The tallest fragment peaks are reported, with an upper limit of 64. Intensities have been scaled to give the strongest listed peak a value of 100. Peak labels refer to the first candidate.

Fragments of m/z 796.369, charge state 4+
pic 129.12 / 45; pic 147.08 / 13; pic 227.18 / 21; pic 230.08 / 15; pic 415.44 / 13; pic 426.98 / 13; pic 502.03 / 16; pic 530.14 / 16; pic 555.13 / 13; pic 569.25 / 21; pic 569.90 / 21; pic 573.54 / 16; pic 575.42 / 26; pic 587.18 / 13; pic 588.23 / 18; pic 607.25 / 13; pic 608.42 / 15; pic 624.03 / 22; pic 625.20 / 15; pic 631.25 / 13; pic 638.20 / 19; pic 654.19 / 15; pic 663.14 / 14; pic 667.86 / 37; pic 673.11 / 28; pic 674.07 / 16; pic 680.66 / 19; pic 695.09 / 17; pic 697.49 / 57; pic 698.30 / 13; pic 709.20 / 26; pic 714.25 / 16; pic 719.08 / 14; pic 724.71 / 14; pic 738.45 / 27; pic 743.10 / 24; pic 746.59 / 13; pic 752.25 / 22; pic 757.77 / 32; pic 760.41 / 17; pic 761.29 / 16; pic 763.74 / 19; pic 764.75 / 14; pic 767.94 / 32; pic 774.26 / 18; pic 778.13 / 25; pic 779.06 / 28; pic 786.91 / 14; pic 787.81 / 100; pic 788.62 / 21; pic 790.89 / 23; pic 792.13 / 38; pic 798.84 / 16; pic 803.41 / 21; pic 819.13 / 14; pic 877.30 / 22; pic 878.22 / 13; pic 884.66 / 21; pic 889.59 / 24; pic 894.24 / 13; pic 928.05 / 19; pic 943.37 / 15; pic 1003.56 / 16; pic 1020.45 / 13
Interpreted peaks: y1 +K at 147.08, y9++ at 426.98, y12++ +HQE at 624.03, y15++ +HLV at 798.84, y20+++ at 714.25, y21+++ +M at 757.77, y1-H2O at 129.12, b8-H2O at 894.24, prec-H2O++++ at 792.13
Top hit: DGDDDEKHMTEADQHLVHQEARPPGVGAK
Reliability: fairly confident
Formula: C131H204N42O49S
Calculated mass: 3181.4483 Da
Share of listed intensity explained: 15%
Cleavages seen: 6 of 28
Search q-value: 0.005
Organism: Drosophila melanogaster

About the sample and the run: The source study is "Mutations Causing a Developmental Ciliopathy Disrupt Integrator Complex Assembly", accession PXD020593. Species listed for the study: Drosophila melanogaster and Homo sapiens. Digestion was done with trypsin. Data acquired on Orbitrap Fusion. Expect fragment mass errors of up to 0.5 m/z.